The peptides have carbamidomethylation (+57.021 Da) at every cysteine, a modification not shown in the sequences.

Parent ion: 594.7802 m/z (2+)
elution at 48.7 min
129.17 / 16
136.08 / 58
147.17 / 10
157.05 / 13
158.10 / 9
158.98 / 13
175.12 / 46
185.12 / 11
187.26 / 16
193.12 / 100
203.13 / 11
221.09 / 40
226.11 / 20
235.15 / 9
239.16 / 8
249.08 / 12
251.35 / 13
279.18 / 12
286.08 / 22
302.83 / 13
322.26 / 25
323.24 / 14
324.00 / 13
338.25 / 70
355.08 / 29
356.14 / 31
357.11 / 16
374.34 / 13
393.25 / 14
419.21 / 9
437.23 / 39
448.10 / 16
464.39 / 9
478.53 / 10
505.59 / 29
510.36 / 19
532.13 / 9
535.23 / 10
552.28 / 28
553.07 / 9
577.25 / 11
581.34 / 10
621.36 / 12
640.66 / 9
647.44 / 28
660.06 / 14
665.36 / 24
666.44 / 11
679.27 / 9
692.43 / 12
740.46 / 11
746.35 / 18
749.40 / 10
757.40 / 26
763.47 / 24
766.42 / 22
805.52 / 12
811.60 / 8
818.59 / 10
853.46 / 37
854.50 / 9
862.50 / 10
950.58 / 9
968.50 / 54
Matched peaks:
| m/z | ion |
|---|---|
| 968.50 | y8 |
| 175.12 | y1 |
| 221.09 | b2 |
| 853.46 | y7 |
| 552.28 | y4 |
| 665.36 | y5 |
| 766.42 | y6 |
| 749.40 | y6-NH3 |
| 158.10 | y1-NH3 |
Sequence: GYDSTLDYVR
Estimated probability: 0.99
PTMs: none
Theoretical neutral mass: 1187.5459 Da
Intensity explained: 21%
Cleavages seen: 6 of 9
Measured neutral mass: 1187.546 Da

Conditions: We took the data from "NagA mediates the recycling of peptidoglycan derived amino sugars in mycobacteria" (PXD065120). The biological material was derived from Mycolicibacterium smegmatis. Peptides were produced with trypsin as the protease. Instrument: Orbitrap Fusion.